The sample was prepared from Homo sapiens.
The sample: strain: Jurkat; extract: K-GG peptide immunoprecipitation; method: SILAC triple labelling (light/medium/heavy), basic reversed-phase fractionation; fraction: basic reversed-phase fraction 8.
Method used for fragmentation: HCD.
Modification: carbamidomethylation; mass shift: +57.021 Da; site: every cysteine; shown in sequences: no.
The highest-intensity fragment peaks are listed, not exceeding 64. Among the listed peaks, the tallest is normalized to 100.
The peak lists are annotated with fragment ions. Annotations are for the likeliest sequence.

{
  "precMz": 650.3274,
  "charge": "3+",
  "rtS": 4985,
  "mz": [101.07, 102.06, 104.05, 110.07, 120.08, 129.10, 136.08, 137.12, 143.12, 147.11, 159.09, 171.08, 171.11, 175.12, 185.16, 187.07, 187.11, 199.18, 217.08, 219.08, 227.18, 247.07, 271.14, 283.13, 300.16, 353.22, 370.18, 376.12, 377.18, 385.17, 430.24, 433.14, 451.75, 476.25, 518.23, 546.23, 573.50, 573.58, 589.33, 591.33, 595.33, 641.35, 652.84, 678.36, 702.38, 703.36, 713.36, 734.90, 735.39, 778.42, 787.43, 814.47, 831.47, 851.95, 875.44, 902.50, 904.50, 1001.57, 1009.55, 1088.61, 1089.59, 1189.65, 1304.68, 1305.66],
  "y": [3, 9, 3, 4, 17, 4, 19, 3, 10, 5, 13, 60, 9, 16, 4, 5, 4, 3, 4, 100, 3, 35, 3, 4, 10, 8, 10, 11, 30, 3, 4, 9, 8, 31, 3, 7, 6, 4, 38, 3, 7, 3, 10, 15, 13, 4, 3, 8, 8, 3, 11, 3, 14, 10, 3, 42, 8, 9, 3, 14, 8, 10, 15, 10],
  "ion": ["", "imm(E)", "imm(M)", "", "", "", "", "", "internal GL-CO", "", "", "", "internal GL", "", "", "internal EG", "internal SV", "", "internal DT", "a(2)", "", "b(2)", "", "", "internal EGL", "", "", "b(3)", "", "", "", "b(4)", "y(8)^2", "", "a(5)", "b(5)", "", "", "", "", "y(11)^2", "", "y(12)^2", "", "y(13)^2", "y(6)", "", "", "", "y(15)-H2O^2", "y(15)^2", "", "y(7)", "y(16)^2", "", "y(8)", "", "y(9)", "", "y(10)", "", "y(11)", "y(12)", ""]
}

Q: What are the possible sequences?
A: DMEGLVDTSVAKIVSDRN
Match confidence: 0.99
Runners-up: none close

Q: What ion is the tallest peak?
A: m/z 219.08 = a(2); the first 2 residues (DM), charge 1+, minus CO.

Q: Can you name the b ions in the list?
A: b2, b3, b4 and b5.

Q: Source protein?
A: Tuberin (TSC2, P49815), residues 1690 to 1707.

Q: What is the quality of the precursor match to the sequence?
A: Against the calculated m/z of 650.3263, the error is +1.6 ppm.